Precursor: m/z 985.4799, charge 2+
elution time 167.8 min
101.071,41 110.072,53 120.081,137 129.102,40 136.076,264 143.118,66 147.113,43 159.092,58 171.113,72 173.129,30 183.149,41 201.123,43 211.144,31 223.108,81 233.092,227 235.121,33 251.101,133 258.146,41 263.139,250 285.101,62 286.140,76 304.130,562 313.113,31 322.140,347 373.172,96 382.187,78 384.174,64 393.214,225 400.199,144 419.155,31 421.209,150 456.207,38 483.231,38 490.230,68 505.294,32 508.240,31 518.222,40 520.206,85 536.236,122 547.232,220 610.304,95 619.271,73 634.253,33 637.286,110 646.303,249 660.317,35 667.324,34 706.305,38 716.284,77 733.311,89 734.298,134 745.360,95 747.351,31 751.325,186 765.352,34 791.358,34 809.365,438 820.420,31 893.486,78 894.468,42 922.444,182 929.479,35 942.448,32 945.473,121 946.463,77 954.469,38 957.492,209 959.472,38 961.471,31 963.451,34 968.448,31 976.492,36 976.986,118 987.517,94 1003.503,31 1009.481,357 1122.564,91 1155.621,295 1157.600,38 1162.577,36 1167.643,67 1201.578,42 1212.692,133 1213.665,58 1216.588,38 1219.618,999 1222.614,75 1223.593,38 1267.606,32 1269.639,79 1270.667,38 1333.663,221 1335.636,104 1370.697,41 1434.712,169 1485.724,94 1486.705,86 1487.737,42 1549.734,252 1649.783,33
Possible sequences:
  YSAVDTNPLSLYVM[+15.9949]HPF [99%]
Modifications: oxidation on M14 | Formula: C91H132N20O27S | Precursor error: +8.2 ppm | Intensity explained: 71% | Backbone bonds with an ion: 14 of 16 | Protein's organism: Homo sapiens | Order not fixed by the main ion series: Y1-S2, P16-F17
Assignments: immonium H (110.072) | immonium F (120.081) | immonium Y (136.076) | int(AV-CO) (143.118) | int(AV) (171.113) | int(LS-CO) (173.129) | int(PL-CO) (183.149) | int(LS) (201.123) | int(PL) (211.144) | a(2) (223.108) | b(2)-H2O (233.092) | int(HP) (235.121) | b(2) (251.101) | int(SAV) (258.146) | y(2) (263.139) | int(M[+15.9949]H) (285.101) | int(AVD) (286.140) | b(3)-H2O (304.130) | b(3) (322.140) | int(SAVD) (373.172) | y(3)-H2O (382.187) | a(4) (393.214) | y(3) (400.199) | b(4) (421.209) | a(5) (508.240) | b(5)-H2O (518.222) | b(5) (536.236) | y(4) (547.232) | y(10) 2+ (610.304) | b(6)-H2O (619.271) | b(6) (637.286) | y(5) (646.303) | y(11) 2+ (667.324) | b(7)-H2O (733.311) | b(7)-NH3 (734.298) | b(7) (751.325) | y(6) (809.365) | y(7) (922.444) | b(9) (961.471) | y(8) (1009.481) | y(9) (1122.564) | y(10)-CH4SO (1155.621) | y(10) (1219.618) | y(11) (1333.663) | y(12) (1434.712) | y(13) (1549.734)

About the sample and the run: The sample derives from Homo sapiens. Conditions of this sample: material: prostate tissue, FFPE radical prostatectomy; extract: whole cell protein extract, FASP digest; method: super-SILAC spike-in, SAX fractionation, Q Exactive. Fragmentation by HCD.